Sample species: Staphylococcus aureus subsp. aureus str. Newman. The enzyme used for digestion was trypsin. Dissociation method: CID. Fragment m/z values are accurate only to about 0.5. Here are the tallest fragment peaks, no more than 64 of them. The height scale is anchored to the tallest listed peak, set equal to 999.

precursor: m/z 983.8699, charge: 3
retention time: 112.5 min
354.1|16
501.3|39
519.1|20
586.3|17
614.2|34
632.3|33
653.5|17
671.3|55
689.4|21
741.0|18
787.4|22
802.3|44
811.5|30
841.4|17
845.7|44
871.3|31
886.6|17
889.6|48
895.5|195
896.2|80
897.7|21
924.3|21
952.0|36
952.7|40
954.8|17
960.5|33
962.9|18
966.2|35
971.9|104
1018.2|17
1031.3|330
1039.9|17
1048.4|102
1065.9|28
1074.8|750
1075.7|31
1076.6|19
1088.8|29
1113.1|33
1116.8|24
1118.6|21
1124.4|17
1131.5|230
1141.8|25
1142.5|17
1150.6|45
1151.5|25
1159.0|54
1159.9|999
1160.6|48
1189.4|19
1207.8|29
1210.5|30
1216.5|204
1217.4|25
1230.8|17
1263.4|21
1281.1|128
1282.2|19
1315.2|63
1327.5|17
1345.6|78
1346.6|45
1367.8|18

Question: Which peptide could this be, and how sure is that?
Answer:
#1 EMEEIGLSTGLPLVLHGGTGIPTK[Label:13C(6)15N(2)]DIQK[Label:13C(6)15N(2)] (99%)

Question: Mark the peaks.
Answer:
845.7 y7
1116.8 y10
895.5 y17²⁺
1031.3 y20²⁺
1074.8 y21²⁺
1131.5 y22²⁺
1159.9 y23²⁺
1216.5 y24²⁺
1281.1 y25²⁺
1345.6 y26²⁺
519.1 b4
632.3 b5
689.4 b6
802.3 b7
889.6 b8
1160.6 b11
971.9 y19-H2O²⁺
501.3 b4-H2O
671.3 b6-H2O

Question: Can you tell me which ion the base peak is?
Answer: For m/z 1159.9, the assignment is y23²⁺: the last 23 residues (GLSTGLPLVLHGGTGIPTKDIQK), charge 2+.

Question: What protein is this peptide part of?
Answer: Fructose-bisphosphate aldolase (fba, P67477), residues 194 to 221.